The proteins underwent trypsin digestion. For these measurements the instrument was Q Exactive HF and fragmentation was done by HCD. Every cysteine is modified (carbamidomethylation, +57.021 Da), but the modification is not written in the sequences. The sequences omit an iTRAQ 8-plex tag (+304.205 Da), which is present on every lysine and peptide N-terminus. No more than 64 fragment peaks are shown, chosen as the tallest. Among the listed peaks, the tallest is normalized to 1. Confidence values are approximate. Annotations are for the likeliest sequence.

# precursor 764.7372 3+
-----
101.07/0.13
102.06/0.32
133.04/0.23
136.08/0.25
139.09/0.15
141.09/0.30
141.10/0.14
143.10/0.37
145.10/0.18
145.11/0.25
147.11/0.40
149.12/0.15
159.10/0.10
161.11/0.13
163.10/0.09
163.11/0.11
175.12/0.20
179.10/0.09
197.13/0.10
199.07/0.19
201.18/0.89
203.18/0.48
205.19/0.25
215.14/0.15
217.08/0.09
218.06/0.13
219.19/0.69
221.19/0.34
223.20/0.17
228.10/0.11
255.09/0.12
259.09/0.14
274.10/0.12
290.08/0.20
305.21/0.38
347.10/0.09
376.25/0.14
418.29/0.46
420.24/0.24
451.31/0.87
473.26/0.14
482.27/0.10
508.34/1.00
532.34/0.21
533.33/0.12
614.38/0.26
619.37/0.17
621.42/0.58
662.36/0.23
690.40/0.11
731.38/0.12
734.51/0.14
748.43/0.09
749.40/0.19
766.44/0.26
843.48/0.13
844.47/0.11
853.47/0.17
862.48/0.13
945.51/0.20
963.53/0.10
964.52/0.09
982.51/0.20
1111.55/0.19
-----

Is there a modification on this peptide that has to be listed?
Nope.

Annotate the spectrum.
102.06 → immonium E
133.04 → immonium C(cam)
305.21 → cleaved tag
347.10 → int(GCE)
418.29 → b(1)
451.31 → y(1)
508.34 → y(2)
532.34 → b(2)
619.37 → b(3)
621.42 → y(3)
734.51 → y(4)
748.43 → b(4)-H2O
766.44 → b(4)
853.47 → b(5)
982.51 → b(6)
1111.55 → b(7)

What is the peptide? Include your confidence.
  LNSFSEETGCEILGK: 0.99
Probably mixed in: DLESLTLTGDVTQYK, 3+, precursor 764.42. Ions: y(2) 614.38, b(3) 662.36, y(4) 843.48, b(5) 862.48, b(6) 963.53